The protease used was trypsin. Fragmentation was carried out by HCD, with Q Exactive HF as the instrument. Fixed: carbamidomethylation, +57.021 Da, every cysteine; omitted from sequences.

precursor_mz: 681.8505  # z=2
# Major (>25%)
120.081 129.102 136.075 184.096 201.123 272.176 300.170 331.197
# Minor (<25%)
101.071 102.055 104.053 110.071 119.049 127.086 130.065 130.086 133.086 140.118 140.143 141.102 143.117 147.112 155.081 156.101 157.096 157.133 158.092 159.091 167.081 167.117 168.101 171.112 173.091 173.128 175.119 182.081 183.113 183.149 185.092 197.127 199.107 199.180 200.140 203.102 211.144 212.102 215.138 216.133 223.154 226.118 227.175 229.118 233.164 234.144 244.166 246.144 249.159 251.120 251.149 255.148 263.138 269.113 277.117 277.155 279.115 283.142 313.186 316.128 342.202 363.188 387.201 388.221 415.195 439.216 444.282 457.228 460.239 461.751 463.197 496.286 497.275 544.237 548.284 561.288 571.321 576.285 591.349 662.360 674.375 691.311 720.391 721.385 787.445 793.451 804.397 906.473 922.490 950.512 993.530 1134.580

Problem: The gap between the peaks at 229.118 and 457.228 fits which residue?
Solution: The match is lysine (K) with succinylation: gap 228.110, residue mass 228.111.

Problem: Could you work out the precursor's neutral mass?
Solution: 1361.686 Da = 2 × (m/z − 1.00728).

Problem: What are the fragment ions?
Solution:
m/z 147.112: y1
m/z 234.144: y2
m/z 331.197: y3
m/z 444.282: y4
m/z 591.349: y5
m/z 720.391: y6
m/z 906.473: y7
m/z 1134.580: y8
m/z 229.118: b2
m/z 457.228: b3
m/z 129.102: y1-H2O
m/z 130.086: y1-NH3
m/z 216.133: y2-H2O
m/z 313.186: y3-H2O
m/z 439.216: b3-H2O
m/z 201.123: a2
m/z 463.197: internal WEF
m/z 544.237: internal K(succ)WE
m/z 691.311: internal K(succ)WEF
m/z 102.055: imm E
m/z 120.081: imm F
m/z 159.091: imm W

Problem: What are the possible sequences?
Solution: DIK(succ)WEFIPSK, probability 0.99
Another precursor seems to contribute: REPLPSLEAVYLITPSEK [z=3] - y3 363.188, y4 460.239, b4 496.286, y5 561.288, y6 674.375, b7 793.451, y8 950.512, b9 993.530